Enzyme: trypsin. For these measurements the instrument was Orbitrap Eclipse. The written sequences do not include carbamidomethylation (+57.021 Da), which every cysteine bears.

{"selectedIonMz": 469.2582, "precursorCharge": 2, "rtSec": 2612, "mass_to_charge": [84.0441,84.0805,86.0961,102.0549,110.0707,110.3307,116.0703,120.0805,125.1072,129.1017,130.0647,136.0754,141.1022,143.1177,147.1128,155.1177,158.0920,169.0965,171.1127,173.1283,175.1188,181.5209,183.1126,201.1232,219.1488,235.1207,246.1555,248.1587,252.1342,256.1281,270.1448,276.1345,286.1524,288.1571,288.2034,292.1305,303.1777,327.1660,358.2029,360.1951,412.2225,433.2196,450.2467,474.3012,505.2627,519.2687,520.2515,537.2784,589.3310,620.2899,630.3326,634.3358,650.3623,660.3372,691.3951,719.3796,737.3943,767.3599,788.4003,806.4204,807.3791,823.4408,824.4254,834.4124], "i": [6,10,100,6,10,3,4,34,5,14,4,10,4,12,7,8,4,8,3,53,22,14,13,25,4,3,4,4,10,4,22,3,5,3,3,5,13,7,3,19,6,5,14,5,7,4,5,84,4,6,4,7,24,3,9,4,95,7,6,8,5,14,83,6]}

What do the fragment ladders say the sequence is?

The precursor appears at m/z 469.2582 with charge 2+; its neutral mass is 936.502 Da.

y ladder, starting at 19.018 for water plus a proton, read from the C-terminus:
y1 175.1188: +156.1010 = R
y2 246.1555: +71.0367 = A
y3 303.1777: +57.0222 = G
y4 450.2467: +147.0690 = F
y5 537.2784: +87.0317 = S
y6 650.3623: +113.0839 = L/I
y7 737.3943: +87.0320 = S
y8 824.4254: +87.0311 = S
Last y -> MH+ (whole peptide): 113.08 = L/I

b ladder, read from the N-terminal end, beginning with a proton (1.007):
b2 201.1232: +200.1159 = perhaps L/I + S, or T + V (order unknown)
b3 288.1571: +87.0339 = S

So the match is LSSISFGAR, and its mass works out to 936.503 Da. The mass differences alone cannot distinguish L from I.

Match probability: 99%
Fragment matches: 86.10 -> imm(L/I); 120.08 -> imm(F); 158.09 -> y(1)-NH3; 173.13 -> a(2); 175.12 -> y(1); 183.11 -> b(2)-H2O; 201.12 -> b(2); 246.16 -> y(2); 270.14 -> b(3)-H2O; 276.13 -> internal-FGA; 286.15 -> y(3)-NH3; 288.16 -> b(3); 292.13 -> internal-SFG; 303.18 -> y(3); 360.20 -> y(7)-H2O^2; 433.22 -> y(4)-NH3; 450.25 -> y(4); 519.27 -> y(5)-H2O; 520.25 -> y(5)-NH3; 537.28 -> y(5); 650.36 -> y(6); 719.38 -> y(7)-H2O; 737.39 -> y(7); 806.42 -> y(8)-H2O; 824.43 -> y(8)